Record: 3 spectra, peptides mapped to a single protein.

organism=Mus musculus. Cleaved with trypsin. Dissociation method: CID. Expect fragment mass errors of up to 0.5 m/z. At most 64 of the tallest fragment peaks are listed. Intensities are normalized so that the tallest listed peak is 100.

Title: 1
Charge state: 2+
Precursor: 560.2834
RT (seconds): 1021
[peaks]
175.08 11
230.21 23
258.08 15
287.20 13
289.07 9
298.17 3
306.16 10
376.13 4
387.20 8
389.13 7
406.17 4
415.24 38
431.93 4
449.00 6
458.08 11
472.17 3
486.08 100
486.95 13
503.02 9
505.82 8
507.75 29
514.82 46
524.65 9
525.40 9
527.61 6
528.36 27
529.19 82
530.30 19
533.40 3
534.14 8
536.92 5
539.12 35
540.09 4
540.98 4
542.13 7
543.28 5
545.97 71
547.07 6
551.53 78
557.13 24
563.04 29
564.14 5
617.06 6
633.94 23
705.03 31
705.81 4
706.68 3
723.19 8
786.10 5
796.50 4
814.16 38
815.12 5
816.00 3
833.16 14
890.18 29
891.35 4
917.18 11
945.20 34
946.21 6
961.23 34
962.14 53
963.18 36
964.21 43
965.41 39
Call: [TMT6plex]-GQAAPC[Carbamidomethyl]MR [0.99]
Fragment annotation: 175.08 (y1), 287.20 (b1), 289.07 (y2-NH3), 306.16 (y2), 387.20 (a2), 415.24 (b2), 449.00 (y3-NH3), 458.08 (a3), 486.08 (b3), 486.95 (b3 iso1), 539.12 (b4-H2O), 551.53 (p-H2O(2+)), 557.13 (b4), 563.04 (y4), 564.14 (y4 iso1), 617.06 (y5-NH3), 633.94 (y5), 705.03 (y6), 814.16 (b6), 815.12 (b6 iso1), 833.16 (y7), 945.20 (b7), 946.21 (b7 iso1)

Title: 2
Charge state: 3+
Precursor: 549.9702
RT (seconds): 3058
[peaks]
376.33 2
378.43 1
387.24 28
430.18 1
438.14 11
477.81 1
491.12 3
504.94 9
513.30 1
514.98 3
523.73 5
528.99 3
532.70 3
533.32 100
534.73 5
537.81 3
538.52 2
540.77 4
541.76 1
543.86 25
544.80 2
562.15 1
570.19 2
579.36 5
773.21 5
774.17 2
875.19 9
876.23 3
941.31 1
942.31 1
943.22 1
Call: [TMT6plex]-SIDTQTPGGADK[TMT6plex] [0.99]
Fragment annotation: 387.24 (y6(2+)), 438.14 (b6(2+) or y7(2+)), 491.12 (y2), 514.98 (b8(2+)), 534.73 (b9-H2O(2+)), 579.36 (b10(2+)), 773.21 (y6), 875.19 (b6), 876.23 (b6 iso1)

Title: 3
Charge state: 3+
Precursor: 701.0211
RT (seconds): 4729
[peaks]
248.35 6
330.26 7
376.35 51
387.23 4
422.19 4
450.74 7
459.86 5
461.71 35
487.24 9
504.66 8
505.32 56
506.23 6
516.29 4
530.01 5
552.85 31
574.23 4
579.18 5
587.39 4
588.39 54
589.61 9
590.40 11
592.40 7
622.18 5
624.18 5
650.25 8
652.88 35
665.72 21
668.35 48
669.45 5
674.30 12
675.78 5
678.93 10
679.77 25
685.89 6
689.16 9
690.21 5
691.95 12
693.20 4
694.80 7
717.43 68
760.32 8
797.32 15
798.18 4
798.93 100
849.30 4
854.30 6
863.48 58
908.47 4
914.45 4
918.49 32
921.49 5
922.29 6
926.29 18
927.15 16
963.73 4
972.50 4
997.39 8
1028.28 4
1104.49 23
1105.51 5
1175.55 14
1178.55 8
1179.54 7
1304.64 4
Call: [TMT6plex]-ATQTESAWAEEYEK[TMT6plex] [0.99]
Fragment annotation: 376.35 (y1), 450.74 (b7-H2O(2+)), 459.86 (b7(2+)), 487.24 (y2-H2O), 505.32 (y2), 506.23 (y2 iso1), 552.85 (b8(2+)), 588.39 (b9(2+)), 592.40 (y7(2+)), 650.25 (y3-H2O), 652.88 (b10(2+)), 668.35 (y3), 669.45 (y3 iso1), 717.43 (b11(2+)), 760.32 (b5), 797.32 (y4), 798.18 (y4 iso1), 798.93 (b12(2+)), 863.48 (b13(2+)), 908.47 (y5-H2O), 918.49 (b7), 926.29 (y5), 997.39 (y6), 1104.49 (b8), 1105.51 (b8 iso1), 1175.55 (b9), 1304.64 (b10)

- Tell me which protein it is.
  Protein FAM117B (Fam117b, Q3U3E2).

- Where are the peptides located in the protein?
  GQAAPCMR (235-242), ATQTESAWAEEYEK (245-258), SIDTQTPGGADK (386-397).

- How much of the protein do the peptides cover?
  34 out of 584 residues (6%).